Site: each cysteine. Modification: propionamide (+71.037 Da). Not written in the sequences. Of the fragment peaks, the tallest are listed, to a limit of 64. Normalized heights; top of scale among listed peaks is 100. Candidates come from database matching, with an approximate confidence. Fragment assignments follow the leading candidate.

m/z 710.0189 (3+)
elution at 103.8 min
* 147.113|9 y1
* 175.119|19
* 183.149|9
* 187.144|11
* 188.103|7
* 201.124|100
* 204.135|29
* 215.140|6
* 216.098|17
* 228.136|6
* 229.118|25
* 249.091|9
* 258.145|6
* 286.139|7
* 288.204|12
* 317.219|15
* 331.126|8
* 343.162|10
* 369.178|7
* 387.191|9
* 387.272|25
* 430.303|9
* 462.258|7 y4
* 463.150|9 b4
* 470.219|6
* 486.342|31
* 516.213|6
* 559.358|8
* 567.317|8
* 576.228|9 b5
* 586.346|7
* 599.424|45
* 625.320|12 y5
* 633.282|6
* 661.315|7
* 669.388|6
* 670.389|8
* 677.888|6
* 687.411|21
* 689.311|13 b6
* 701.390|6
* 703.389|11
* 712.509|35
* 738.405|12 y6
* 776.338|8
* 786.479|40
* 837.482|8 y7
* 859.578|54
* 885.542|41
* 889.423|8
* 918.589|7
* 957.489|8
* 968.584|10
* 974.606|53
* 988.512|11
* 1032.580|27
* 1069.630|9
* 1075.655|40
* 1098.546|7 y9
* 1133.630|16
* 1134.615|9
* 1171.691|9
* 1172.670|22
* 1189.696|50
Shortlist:
1. DM(+15.99)EALLPLMNM(+15.99)VIYSIDK - medium
2. DM(+15.99)EALLPLM(+15.99)NMVIYSIDK - very low
Same sequence; the site is what is uncertain.
Taxon: Homo sapiens

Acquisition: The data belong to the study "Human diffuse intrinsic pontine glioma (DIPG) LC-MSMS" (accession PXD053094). Organism(s): Homo sapiens. Experimental condition: material: anti-Flag immunoprecipitate from whole-cell lysate; extract: Flag affinity pull-down, SDS-PAGE gel bands. Enzymatic digestion was performed using trypsin. Run on Q Exactive HF, fragmented with HCD.